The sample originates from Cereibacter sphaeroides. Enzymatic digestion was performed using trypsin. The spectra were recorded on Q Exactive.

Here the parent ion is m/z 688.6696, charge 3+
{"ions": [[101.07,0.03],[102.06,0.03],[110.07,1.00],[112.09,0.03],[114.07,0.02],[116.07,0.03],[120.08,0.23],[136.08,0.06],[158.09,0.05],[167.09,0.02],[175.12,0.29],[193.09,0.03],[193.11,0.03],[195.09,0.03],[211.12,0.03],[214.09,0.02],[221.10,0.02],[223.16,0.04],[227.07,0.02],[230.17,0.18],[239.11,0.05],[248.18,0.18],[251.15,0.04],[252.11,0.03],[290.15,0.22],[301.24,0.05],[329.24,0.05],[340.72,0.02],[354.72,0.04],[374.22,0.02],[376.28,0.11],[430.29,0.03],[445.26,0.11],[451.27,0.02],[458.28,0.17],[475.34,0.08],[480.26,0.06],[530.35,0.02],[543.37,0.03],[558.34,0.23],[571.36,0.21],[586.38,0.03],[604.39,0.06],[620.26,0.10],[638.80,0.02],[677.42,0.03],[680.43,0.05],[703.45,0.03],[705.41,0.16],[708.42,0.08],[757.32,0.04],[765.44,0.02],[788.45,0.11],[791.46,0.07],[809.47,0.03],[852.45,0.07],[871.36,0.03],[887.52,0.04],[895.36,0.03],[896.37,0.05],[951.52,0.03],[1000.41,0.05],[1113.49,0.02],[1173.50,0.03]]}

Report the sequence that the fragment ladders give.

The neutral mass calculated from the precursor m/z 688.6696 and charge 3+ is 2062.987 Da.

Starting from water plus a proton (19.018), the y series reads from the C-terminus:
y1 175.12: +156.10 = R
y2 290.15: +115.03 = D
y(n) 620.26: +330.11 = a stretch that the mass alone does not identify
y(n) 757.32: +137.06 = H
y(n) 871.36: +114.04 = N
y(n) 1000.41: +129.05 = E
y(n) 1113.49: +113.08 = L/I
Step from the final y ion to the whole peptide (MH+): 950.50 = a stretch that the mass alone does not identify

b series read N-terminus first; origin at a proton (1.007):
b2 374.22: +373.21 = a mass that would fit G + S, after taking off the terminal +229.16
b3 445.26: +71.04 = A
b4 558.34: +113.08 = L/I
b5 705.41: +147.07 = F
b6 852.45: +147.04 = M(+15.99)
b7 951.52: +99.07 = V

Partial sequence: [373.21 Da]ALFM[Oxidation]VLENH[330.11 Da]DR. Any L could be I.

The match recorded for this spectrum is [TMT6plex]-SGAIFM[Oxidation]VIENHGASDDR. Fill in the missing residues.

373.21 Da is [TMT6plex]-SG, whose residues add up to 373.216.
330.11 Da is GASD, whose residues add up to 330.118.
The whole peptide comes to 2062.994 Da, against 2062.987 measured.

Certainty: near certain
Peak annotations: y1 (175.12), y2 (290.15), y6 (620.26), y7 (757.32), y8 (871.36), y9 (1000.41), y10 (1113.49), b2 (374.22), b3 (445.26), b4 (558.34), b5 (705.41), b6 (852.45), b7 (951.52), y1-NH3 (158.09), b6-CH4SO (788.45), b7-CH4SO (887.52), a4 (530.35), a5 (677.42), int(HG-CO) (167.09), int(HG) (195.09), int(NH) (252.11), imm E (102.06), imm H (110.07), imm R-NH3 (112.09), imm F (120.08), tag ion (230.17)